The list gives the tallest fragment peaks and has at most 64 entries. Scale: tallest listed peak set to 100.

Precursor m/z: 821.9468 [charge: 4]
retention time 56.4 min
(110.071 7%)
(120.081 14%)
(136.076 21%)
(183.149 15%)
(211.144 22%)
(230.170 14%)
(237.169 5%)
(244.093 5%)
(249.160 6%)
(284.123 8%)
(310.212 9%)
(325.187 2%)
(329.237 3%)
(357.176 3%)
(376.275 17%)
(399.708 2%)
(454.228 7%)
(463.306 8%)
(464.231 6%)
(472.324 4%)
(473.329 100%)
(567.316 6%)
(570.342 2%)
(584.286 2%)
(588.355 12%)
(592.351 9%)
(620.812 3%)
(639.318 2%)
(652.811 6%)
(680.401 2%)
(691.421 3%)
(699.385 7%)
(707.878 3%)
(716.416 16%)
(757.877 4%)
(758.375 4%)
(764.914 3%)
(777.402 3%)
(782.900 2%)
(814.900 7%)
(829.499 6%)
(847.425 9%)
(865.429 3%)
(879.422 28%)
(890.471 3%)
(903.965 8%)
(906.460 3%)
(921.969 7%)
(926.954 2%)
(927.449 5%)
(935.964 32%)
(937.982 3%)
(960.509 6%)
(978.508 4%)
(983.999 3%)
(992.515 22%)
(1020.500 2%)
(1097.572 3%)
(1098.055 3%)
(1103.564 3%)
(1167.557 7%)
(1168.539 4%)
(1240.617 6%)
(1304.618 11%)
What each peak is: 110.07 [imm. H], 120.08 [imm. F], 136.08 [imm. Y], 183.15 [internal-PL-CO], 211.14 [internal-PL], 230.17 [intact tag], 237.17 [y2++], 244.09 [internal-EN], 310.21 [internal-PLV], 325.19 [internal-PLN], 329.24 [b1+], 357.18 [internal-LNE], 376.28 [y1+], 454.23 [internal-PLNE], 473.33 [y2+], 567.32 [internal-PLNEL], 570.34 [y3-H2O+], 588.36 [y3+], 652.81 [b9++], 680.40 [internal-PLNELI], 699.39 [y4-NH3+], 716.42 [y4+], 757.88 [b11++], 758.38 [b11++ M+1], 777.40 [b5+], 814.90 [b12++], 829.50 [y5+], 879.42 [b13++], 926.95 [b14-H2O++], 927.45 [b14-NH3++], 935.96 [b14++], 984.00 [b15-NH3++], 992.52 [b15++], 1097.57 [b17++], 1103.56 [b8-CH4SO+], 1167.56 [b8+], 1240.62 [b9-CH4SO+], 1304.62 [b9+]
Possible peptides:
1. (+229.16)-VVSM(+15.99)DENFHPLNELIPLVYIQDPK(+229.16)	99%
Chemical formula: C145[13C]8H240N32[15N]2O43S | Monoisotopic mass: 3283.7568 Da | Cleavages seen: 15 of 23 | Protein match: Alpha-2-macroglobulin (A2M, P01023) | Protein's organism: Homo sapiens | Precursor neutral mass: 3283.758 Da

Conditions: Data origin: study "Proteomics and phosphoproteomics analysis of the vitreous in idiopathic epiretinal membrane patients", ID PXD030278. The material is from Homo sapiens. Recorded for this sample: material: vitreous humor. Proteolysis was carried out with trypsin. How were the spectra acquired? On Orbitrap Exploris 480, using HCD.